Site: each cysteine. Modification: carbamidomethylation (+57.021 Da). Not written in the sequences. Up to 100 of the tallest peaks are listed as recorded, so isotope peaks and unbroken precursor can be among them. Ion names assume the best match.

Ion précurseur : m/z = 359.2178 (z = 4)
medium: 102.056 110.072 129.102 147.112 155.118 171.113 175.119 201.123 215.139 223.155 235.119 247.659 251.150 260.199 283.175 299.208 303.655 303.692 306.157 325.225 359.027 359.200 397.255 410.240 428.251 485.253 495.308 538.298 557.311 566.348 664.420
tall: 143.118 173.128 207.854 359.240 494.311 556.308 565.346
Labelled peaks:
y1: 147.112
y2: 260.199
y3: 397.255
y4: 494.311
y4²⁺: 247.659
y5: 565.346
y5²⁺: 283.175
y6: 664.420
b3: 299.208
b4: 428.251
b6: 556.308
y1-H2O: 129.102
b4-H2O: 410.240
b6-H2O: 538.298
internal AV-CO: 143.118
internal AV: 171.113
internal TV-CO: 173.128
internal TV: 201.123
internal LT: 215.139
internal HI-CO: 223.155
internal PH: 235.119
internal HI: 251.150
internal APH: 306.157
imm(E): 102.056
imm(H): 110.072
b6 13C: 557.311
y5 13C: 566.348
Best match: KAVEAGLTVAPHIK
Match probability: 0.99
Modified residues: none | Calculated monoisotopic mass: 1432.8402 Da | Matched intensity: 77% | Bonds covered: 9 of 13 | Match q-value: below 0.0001 | Observed mass: 1432.842 Da | Order not fixed by the main ion series: K1-V3, A5-G6, L7-T8

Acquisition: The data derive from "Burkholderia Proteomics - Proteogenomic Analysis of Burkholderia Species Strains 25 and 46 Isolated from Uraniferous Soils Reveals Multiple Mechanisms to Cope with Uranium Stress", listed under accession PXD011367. This one is from Burkholderia sp. H5.7(2011). Protease: trypsin. Spectrometer: Q Exactive.